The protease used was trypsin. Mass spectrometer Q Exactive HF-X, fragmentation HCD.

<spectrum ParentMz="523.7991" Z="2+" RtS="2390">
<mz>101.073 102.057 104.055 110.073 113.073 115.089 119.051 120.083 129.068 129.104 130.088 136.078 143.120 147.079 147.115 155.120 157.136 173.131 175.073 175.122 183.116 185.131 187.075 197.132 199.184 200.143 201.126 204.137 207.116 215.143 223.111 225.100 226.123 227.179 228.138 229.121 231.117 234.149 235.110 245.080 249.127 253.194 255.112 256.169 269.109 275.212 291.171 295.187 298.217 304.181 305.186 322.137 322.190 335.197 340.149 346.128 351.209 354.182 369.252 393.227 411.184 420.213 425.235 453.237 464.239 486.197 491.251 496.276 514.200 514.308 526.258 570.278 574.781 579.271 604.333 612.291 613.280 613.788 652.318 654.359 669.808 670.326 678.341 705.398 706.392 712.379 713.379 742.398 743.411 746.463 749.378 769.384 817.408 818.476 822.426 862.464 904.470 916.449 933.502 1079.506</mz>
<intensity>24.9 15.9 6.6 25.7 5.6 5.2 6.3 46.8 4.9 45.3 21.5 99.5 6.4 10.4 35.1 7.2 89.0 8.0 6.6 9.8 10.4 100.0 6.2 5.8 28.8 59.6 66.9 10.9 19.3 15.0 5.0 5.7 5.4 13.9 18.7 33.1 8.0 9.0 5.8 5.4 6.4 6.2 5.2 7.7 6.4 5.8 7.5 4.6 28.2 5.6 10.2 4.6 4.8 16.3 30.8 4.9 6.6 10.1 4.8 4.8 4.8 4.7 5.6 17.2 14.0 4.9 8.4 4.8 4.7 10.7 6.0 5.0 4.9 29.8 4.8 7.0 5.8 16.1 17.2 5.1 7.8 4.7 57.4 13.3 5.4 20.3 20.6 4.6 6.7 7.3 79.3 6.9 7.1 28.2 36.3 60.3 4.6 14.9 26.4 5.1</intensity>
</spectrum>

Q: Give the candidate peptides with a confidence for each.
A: LALAVDETSK
Chance of being right: 0.99

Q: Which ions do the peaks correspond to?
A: b2+ = 185.131 | a2+ = 157.136 | y7+ = 749.378 | y8+ = 862.464 | y6+ = 678.341 | y1-H2O+ = 129.104 | y1+ = 147.115 | y5+ = 579.271 | b3+ = 298.217 | y9+ = 933.502 | y1-NH3+ = 130.088 | y3+ = 335.197 | imm(E) = 102.057 | y4+ = 464.239 | y2+ = 234.149 | internal-ALA = 256.169 | internal-DET = 346.128 | b4+ = 369.252